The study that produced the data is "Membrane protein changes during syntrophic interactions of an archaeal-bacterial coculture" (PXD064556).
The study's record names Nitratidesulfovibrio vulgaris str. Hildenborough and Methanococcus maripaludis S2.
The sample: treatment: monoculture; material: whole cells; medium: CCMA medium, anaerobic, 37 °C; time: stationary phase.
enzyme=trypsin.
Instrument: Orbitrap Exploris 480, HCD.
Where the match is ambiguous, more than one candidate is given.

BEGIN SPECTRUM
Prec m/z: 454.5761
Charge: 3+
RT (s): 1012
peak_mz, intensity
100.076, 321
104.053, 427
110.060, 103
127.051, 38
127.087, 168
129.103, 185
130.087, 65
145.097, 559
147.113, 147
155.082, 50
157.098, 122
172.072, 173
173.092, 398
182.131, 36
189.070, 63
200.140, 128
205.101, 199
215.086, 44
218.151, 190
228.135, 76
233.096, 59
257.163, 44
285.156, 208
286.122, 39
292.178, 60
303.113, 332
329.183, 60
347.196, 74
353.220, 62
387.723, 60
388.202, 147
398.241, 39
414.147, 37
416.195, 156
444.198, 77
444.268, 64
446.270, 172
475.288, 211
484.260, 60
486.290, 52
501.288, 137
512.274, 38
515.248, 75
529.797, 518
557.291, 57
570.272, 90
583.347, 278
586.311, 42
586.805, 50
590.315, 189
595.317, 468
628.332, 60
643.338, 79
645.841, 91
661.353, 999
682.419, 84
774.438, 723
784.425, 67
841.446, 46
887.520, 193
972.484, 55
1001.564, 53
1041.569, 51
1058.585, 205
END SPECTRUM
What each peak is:
y1 +K 147.113
y2 +A 218.151
y3 +E 347.196
y4 +K 475.288
y5 +D 590.315
y6 +A 661.353
y7 +I 774.438
y7++ 387.723
y8 +L 887.520
y8++ 444.268
y9 +N 1001.564
y9++ 501.288
y10 +G 1058.585
y10++ 529.797
y11++ +M 595.317
y12++ +T 645.841
b2 +AT 173.092
y1-H2O 129.103
y1-NH3 130.087
y2-H2O 200.140
y3-H2O 329.183
y6-H2O 643.338
y10-NH3 1041.569
y11-H2O++ 586.311
y11-NH3++ 586.805
b2-H2O 155.082
b3-H2O 286.122
b6-H2O 570.272
a2 145.097
GN internal 172.072
MG internal 189.070
TM-CO internal 205.101
TM-H2O internal 215.086
NL internal 228.135
TM internal 233.096
GNL internal 285.156
MGN internal 303.113
GNLI internal 398.241
MGNL internal 416.195
imm. M 104.053
Hits:
* ATMGNLIADKEAK | 99%
Modifications: none
Calculated mass: 1360.7021 Da
Mass error: +3.2 ppm
Matched intensity: 78%
Cleavages seen: 12 of 12
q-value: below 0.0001
From protein: Proteasome subunit beta (psmB, Q6LZD4)